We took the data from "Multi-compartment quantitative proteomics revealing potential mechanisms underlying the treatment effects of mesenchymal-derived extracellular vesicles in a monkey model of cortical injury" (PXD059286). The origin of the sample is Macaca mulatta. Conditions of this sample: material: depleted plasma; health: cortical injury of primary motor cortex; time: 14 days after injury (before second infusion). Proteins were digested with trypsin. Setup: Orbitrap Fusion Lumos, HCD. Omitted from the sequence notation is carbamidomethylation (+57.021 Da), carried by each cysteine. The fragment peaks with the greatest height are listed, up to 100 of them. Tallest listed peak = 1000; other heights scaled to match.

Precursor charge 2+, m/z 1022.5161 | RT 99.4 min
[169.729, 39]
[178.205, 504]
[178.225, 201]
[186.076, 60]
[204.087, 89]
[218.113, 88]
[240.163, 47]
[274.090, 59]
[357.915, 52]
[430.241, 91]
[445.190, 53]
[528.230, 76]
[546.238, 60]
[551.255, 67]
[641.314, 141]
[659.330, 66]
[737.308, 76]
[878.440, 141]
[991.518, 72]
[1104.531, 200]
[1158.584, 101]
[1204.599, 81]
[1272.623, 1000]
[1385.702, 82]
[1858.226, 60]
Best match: ILSDETLPAPEFTAEPASR
Confidence: 90%
PTMs: none
Bonds covered: 5 of 18
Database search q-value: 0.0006
Observed mass: 2043.018 Da
Termini: one end was not made by the enzyme
Peak annotations:
y4	430.24
internal LSDE	445.19
b6-H2O	641.31
b6	659.33
y8	878.44
y10	1104.53
y12	1272.62
y13	1385.70